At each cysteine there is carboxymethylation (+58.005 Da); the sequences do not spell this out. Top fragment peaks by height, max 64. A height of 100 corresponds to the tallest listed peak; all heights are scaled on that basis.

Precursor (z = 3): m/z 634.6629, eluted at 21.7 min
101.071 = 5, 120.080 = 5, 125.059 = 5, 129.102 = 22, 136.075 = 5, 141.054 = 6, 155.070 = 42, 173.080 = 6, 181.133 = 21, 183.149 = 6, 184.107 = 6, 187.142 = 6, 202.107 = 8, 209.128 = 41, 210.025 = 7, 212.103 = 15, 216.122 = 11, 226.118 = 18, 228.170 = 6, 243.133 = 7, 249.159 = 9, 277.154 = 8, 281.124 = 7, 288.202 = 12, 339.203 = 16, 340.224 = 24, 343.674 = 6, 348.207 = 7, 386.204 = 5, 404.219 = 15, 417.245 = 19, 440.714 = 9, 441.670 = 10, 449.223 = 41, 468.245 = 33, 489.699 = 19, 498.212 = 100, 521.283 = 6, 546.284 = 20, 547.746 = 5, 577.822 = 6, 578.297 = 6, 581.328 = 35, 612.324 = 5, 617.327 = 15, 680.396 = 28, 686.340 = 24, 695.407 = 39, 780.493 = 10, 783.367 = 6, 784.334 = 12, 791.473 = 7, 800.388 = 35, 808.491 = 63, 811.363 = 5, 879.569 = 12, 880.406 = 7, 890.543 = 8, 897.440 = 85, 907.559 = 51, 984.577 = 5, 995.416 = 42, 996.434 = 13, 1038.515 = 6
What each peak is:
mz,ion
288.202,y2
417.245,y3
209.128,y3++
546.284,y4
617.327,y5
995.416,y8
498.212,y8++
547.746,y9++
228.170,b2
695.407,b6
348.207,b6++
808.491,b7
907.559,b8
686.340,y6-H3PO4
343.674,y6-H3PO4++
800.388,y7-H3PO4
897.440,y8-H3PO4
449.223,y8-H3PO4++
489.699,y8-NH3++
339.203,b6-H2O++
780.493,a7
879.569,a8
184.107,int PN-CO
212.103,int PN
226.118,int PQ
243.133,int LE
468.245,int PQLE
581.328,int PQLEI
680.396,int PQLEIV
101.071,Imm-Q
Best match: KVPQLEIVPNS[Phospho]AEERL, 99%
Mods: phosphorylation on S11; Elemental formula: C80H137N22O29P; Precursor mass error: +0.5 ppm; Share of listed intensity explained: 71%; From protein: Alpha-S1-casein (CSN1S1, P02662); Position in protein: 120-135; Species: Bos taurus; Observed mass: 1900.967 Da; Stretches of unproven order: K1-V2, P3-E6, P9-S11, R15-L16

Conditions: Organism(s): Homo sapiens. Sample conditions: material: sperm; extract: acid-extracted protamines, gel bands of protamine 1 and 2. Peptides were generated by digestion with chymotrypsin. The mass spectrometer used for acquisition was Orbitrap Fusion Lumos.